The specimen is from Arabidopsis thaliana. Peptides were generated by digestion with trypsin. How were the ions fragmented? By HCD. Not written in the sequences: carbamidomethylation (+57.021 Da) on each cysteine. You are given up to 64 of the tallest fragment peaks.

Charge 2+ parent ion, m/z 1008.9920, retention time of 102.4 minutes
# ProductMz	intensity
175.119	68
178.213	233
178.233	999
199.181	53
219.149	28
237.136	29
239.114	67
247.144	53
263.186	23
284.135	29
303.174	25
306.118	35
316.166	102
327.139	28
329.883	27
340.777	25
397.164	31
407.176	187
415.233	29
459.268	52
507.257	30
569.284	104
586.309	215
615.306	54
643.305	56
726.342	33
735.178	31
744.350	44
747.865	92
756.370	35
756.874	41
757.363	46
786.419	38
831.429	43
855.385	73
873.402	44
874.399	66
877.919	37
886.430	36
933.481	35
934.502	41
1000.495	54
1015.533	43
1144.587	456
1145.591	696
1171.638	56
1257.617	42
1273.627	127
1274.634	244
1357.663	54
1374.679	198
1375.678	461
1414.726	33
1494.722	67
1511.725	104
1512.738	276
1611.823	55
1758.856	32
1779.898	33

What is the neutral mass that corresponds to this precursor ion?
2015.969 Da, where the mass equals 2 times (m/z − 1.00728).

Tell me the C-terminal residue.
Arginine, R.

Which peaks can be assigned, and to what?
175.119 is y1 +R, 303.174 is y2 +Q, 586.309 is y4 +PW, 786.419 is y6 +SL, 933.481 is y7 +F, 1144.587 is y9 +PN, 1273.627 is y10 +E, 1374.679 is y11 +T, 1511.725 is y12 +H, 756.370 is y12++, 247.144 is b2 +VF, 407.176 is b3 +C, 643.305 is b5 +VH, 744.350 is b6 +T, 873.402 is b7 +E, 569.284 is y4-NH3, 1357.663 is y11-NH3, 1494.722 is y12-NH3, 747.865 is y12-NH3++, 726.342 is b6-H2O, 855.385 is b7-H2O, 219.149 is a2, 615.306 is a5, 1000.495 is precursor-NH3++, 397.164 is CVH internal, 756.874 is y12++ iso1

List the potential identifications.
#1 VFCVHTEPNFSLPWQR (0.99)

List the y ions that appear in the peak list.
y1, y2, y4, y6, y7, y9, y10, y11 and y12.

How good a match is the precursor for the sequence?
The mass error is +0.9 ppm, as the calculated m/z is 1008.9911.

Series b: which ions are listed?
b2, b3, b5, b6 and b7.

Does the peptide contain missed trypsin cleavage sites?
Missed sites: 0.